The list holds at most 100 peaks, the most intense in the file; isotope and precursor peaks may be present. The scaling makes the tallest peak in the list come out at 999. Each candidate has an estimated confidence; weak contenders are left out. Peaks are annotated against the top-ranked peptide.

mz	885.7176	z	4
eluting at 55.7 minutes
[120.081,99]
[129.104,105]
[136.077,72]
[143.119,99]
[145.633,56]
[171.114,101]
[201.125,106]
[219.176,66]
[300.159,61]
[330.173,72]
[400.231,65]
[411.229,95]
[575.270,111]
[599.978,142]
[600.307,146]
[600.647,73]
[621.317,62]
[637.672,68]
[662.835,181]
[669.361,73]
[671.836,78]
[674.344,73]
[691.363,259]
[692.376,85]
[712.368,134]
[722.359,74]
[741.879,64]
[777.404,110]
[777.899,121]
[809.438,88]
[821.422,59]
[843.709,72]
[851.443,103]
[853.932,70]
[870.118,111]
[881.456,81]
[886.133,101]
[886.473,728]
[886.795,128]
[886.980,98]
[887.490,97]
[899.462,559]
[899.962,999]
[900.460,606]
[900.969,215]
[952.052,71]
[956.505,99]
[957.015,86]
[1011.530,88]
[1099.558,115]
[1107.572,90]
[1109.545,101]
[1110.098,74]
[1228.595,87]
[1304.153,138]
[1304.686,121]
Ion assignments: 400.231: y4, 691.363: y7 +PGH, 741.879: y15^2, 777.404: y16^2 +A, 899.462: y18^2 +PF, 599.978: y18^3, 637.672: y19^3 +L, 171.114: b2 +GL, 300.159: b3 +E, 674.344: b7, 821.422: b8 +F, 143.119: a2, 881.456: parent-NH3^4, 411.229: internal PALE, 120.081: immonium F, 600.307: y18^3 13C, 600.647: y18^3 13C2, 777.899: y16^2 13C, 899.962: y18^2 13C, 900.460: y18^2 13C2, 900.969: y18^2 13C3
Candidate sequences:
* GLEFGAVFLPALEDGLLPFAGSDFLSGKPGHPAGR - good
Intensity explained: 51%
Bonds covered: 10 of 34
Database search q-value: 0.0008
Protein match: DNA helicase UvrD (C3Y92_02920, A0A4P6HH00)
Residues: 948-982
Neutral mass: 3538.841 Da

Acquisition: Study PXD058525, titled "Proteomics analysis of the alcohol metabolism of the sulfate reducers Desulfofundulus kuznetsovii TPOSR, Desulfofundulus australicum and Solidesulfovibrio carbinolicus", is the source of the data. Recorded for this sample: material: cells; genotype: wild type; treatment: electron donor: methanol; dose: 20 mM; medium: sulfate basal medium with cobalt and vitamin B12; time: mid-exponential phase. The peptides result from digestion with trypsin. The spectra come from Orbitrap Exploris 480, and fragmentation was by HCD.